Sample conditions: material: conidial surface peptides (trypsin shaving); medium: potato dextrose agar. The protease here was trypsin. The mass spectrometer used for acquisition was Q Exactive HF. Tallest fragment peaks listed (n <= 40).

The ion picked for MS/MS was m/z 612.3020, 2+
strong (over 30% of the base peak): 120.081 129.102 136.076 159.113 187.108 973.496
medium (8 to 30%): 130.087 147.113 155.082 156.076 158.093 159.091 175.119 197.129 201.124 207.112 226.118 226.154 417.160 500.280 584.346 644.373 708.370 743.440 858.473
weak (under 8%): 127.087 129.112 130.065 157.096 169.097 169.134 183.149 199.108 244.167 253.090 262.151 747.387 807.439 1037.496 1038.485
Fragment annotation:
175.119: y1 +R
262.151: y2 +S
708.370: y6
807.439: y7 +V
1037.496: y9 +DD
187.108: b2 +SV
417.160: b4 +DD
158.093: y1-NH3
644.373: y6-CH4SO
743.440: y7-CH4SO
858.473: y8-CH4SO
973.496: y9-CH4SO
169.097: b2-H2O
159.113: a2
129.112: imm(R)
Top hit: SVDDVSM(ox)LVSR, probability 0.99
Formula: C49H86N14O20S
Error: +2.5 ppm
Cleavages seen: 5 of 10
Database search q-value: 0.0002
Protein match: Transcription factor RfeF, putative (NFIA_105850, A1CWU5)
Location: 371-381